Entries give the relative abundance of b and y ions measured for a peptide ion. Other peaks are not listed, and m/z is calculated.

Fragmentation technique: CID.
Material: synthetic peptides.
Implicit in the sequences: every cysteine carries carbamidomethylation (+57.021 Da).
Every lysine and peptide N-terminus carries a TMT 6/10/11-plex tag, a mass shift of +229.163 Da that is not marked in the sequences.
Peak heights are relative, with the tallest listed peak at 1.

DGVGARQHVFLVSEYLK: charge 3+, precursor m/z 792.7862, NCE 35
(345.197 0.351) [b1]
(376.276 0.378) [y1]
(393.227 0.054) [b6^2+]
(402.219 0.054) [b2]
(489.360 0.216) [y2]
(501.287 0.054) [b3]
(525.786 0.135) [b8^2+]
(575.320 0.216) [b9^2+]
(614.363 0.081) [y8^2+]
(629.346 0.081) [b5]
(648.854 0.324) [b10^2+]
(652.423 0.378) [y3]
(663.897 0.081) [y9^2+]
(705.396 0.703) [b11^2+]
(732.427 0.054) [y10^2+]
(754.930 1.000) [b12^2+]
(781.466 0.432) [y4]
(796.456 0.054) [y11^2+]
(798.446 0.162) [b13^2+]
(862.968 0.406) [b14^2+]
(868.498 0.487) [y5]
(874.506 0.081) [y12^2+]
(910.025 0.162) [y13^2+]
(913.505 0.081) [b7]
(938.536 0.189) [y14^2+]
(944.499 0.351) [b15^2+]
(967.566 0.324) [y6]
(988.070 0.081) [y15^2+]
(1001.041 0.351) [b16^2+]
(1016.581 0.378) [y16^2+]
(1080.650 0.135) [y7]
(1149.633 0.027) [b9]
(1227.719 0.162) [y8]
(1326.787 0.027) [y9]

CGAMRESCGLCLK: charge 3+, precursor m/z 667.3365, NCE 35
(376.276 0.489) [y1]
(390.201 0.178) [b1]
(403.204 0.111) [b5^2+]
(447.222 0.089) [b2]
(467.725 0.089) [b6^2+]
(489.360 0.400) [y2]
(490.267 0.133) [y6^2+]
(511.241 0.089) [b7^2+]
(518.259 0.244) [b3]
(533.783 0.022) [y7^2+]
(591.257 0.133) [b8^2+]
(598.304 0.067) [y8^2+]
(619.768 0.222) [b9^2+]
(649.390 1.000) [y3]
(676.310 0.111) [b10^2+]
(741.875 0.244) [y10^2+]
(756.325 0.355) [b11^2+]
(762.474 0.156) [y4]
(777.394 0.067) [y11^2+]
(805.904 0.556) [y12^2+]
(812.867 0.244) [b12^2+]
(819.496 0.311) [y5]
(934.444 0.044) [b6]
(979.527 0.111) [y6]
(1066.559 0.111) [y7]
(1195.601 0.067) [y8]
(1351.702 0.044) [y9]

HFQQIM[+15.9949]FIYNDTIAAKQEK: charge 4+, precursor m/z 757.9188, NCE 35
(321.682 0.020) [b3^2+]
(330.883 0.010) [y4^3+]
(367.229 0.010) [b1]
(376.276 0.100) [y1]
(385.711 0.160) [b4^2+]
(442.253 0.140) [b5^2+]
(495.821 0.090) [y4^2+]
(505.318 0.050) [y2]
(514.298 0.020) [b2]
(515.771 0.480) [b6^2+]
(531.340 0.120) [y5^2+]
(566.858 0.260) [y6^2+]
(589.305 0.600) [b7^2+]
(618.024 0.030) [y12^3+]
(623.400 0.150) [y7^2+]
(633.377 0.100) [y3]
(642.356 0.080) [b3]
(645.847 0.250) [b8^2+]
(667.047 0.050) [y13^3+]
(673.924 0.140) [y8^2+]
(716.059 0.120) [y14^3+]
(727.379 0.170) [b9^2+]
(731.438 0.320) [y9^2+]
(770.415 0.060) [b4]
(784.400 0.060) [b10^2+]
(788.459 0.400) [y10^2+]
(796.440 0.020) [y16^3+]
(799.433 0.130) [b16^3+]
(839.126 0.010) [y17^3+]
(841.914 0.110) [b11^2+]
(842.119 0.100) [b17^3+]
(869.991 1.000) [y11^2+]
(883.499 0.170) [b5]
(888.149 0.020) [y18^3+]
(892.437 0.100) [b12^2+]
(926.533 0.130) [y12^2+]
(948.979 0.130) [b13^2+]
(984.498 0.130) [b14^2+]
(990.635 0.010) [y4]
(1000.067 0.280) [y13^2+]
(1020.017 0.070) [b15^2+]
(1030.534 0.030) [b6]
(1073.585 0.280) [y14^2+]
(1130.127 0.020) [y15^2+]
(1177.603 0.020) [b7]
(1290.687 0.020) [b8]

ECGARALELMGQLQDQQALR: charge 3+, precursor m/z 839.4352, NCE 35
(288.203 0.020) [y2]
(359.213 0.060) [b1]
(365.696 0.020) [y6^2+]
(402.205 0.040) [b5^2+]
(429.725 0.060) [y7^2+]
(437.724 0.020) [b6^2+]
(486.267 0.020) [y8^2+]
(487.299 0.030) [y4]
(494.266 0.030) [b7^2+]
(519.243 0.030) [b2]
(550.296 0.040) [y9^2+]
(558.787 0.270) [b8^2+]
(576.265 0.030) [b3]
(578.807 0.040) [y10^2+]
(615.357 0.620) [y5]
(644.327 0.030) [y11^2+]
(647.302 0.050) [b4]
(680.849 0.240) [b10^2+]
(700.869 0.030) [y12^2+]
(709.360 0.140) [b11^2+]
(730.384 0.160) [y6]
(765.391 0.130) [y13^2+]
(773.389 0.540) [b12^2+]
(803.403 0.190) [b5]
(821.933 0.350) [y14^2+]
(829.931 0.370) [b13^2+]
(857.451 0.100) [y15^2+]
(858.443 0.150) [y7]
(874.440 0.030) [b6]
(893.961 0.240) [b14^2+]
(935.502 0.020) [y16^2+]
(951.474 1.000) [b15^2+]
(971.020 0.070) [y17^2+]
(971.527 0.150) [y8]
(987.524 0.040) [b7]
(999.531 0.060) [y18^2+]
(1015.503 0.100) [b16^2+]
(1079.546 0.290) [y19^2+]
(1099.585 0.100) [y9]
(1115.051 0.150) [b18^2+]
(1116.567 0.100) [b8]
(1156.607 0.150) [y10]
(1171.593 0.260) [b19^2+]
(1229.651 0.070) [b9]
(1287.647 0.070) [y11]
(1360.691 0.040) [b10]
(1400.731 0.060) [y12]
(1417.713 0.020) [b11]
(1529.774 0.020) [y13]
(1545.771 0.010) [b12]

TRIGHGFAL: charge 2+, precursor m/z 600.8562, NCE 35
(203.139 0.020) [y2]
(301.158 0.040) [y6^2+]
(329.216 0.020) [b4^2+]
(331.218 0.020) [b1]
(397.745 0.120) [b5^2+]
(426.256 0.140) [b6^2+]
(435.751 0.020) [y8^2+]
(487.319 0.090) [b2]
(499.790 0.490) [b7^2+]
(535.309 0.610) [b8^2+]
(544.288 1.000) [y5]
(657.424 0.050) [b4]
(714.393 0.030) [y7]
(794.483 0.040) [b5]
(851.505 0.020) [b6]
(870.494 0.040) [y8]
(998.573 0.010) [b7]

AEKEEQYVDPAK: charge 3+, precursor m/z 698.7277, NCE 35
(376.276 0.060) [y1]
(430.250 0.010) [b2]
(447.313 0.020) [y2]
(458.779 0.030) [b4^2+]
(523.300 0.070) [b5^2+]
(544.366 0.520) [y3]
(587.329 0.150) [b6^2+]
(654.338 0.050) [y9^2+]
(659.393 0.080) [y4]
(668.861 0.220) [b7^2+]
(718.395 0.080) [b8^2+]
(758.461 0.030) [y5]
(775.909 1.000) [b9^2+]
(832.967 0.020) [y10^2+]
(859.954 0.010) [b11^2+]
(921.524 0.020) [y6]

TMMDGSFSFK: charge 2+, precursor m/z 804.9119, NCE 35
(331.218 0.090) [b1]
(376.276 0.270) [y1]
(462.258 0.130) [b2]
(508.766 0.010) [y7^2+]
(523.344 0.120) [y2]
(593.299 0.110) [b3]
(610.376 0.160) [y3]
(708.326 1.000) [b4]
(757.445 0.120) [y4]
(765.347 0.140) [b5]
(844.477 0.070) [y5]
(852.379 0.080) [b6]
(901.498 0.950) [y6]
(999.448 0.080) [b7]
(1016.525 0.190) [y7]
(1086.480 0.080) [b8]
(1147.566 0.140) [y8]
(1233.548 0.090) [b9]
(1278.606 0.120) [y9]